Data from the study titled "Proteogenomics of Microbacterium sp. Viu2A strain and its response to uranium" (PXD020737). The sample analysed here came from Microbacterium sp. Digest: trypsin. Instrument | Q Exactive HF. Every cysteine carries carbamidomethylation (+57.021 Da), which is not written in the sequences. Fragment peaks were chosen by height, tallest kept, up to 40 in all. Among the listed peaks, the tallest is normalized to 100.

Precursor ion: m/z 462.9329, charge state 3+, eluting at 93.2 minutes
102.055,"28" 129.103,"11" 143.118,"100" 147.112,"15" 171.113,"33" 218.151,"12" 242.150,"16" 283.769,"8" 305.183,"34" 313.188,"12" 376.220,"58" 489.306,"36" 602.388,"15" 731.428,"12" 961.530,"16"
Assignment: AVAAITEELLASAK
Certainty: very strong, 99%
Mods: none
Elemental formula: C61H107N15O21
Precursor mass error: +0.2 ppm
Intensity explained: 98%
Annotation: 102.055 (imm(E)); 129.103 (y(1)-18); 143.118 (a(2)); 147.112 (y(1)); 171.113 (b(2)); 218.151 (y(2)); 242.150 (b(3)); 305.183 (y(3)); 313.188 (b(4)); 376.220 (y(4)); 489.306 (y(5)); 602.388 (y(6)); 731.428 (y(7)); 961.530 (y(9))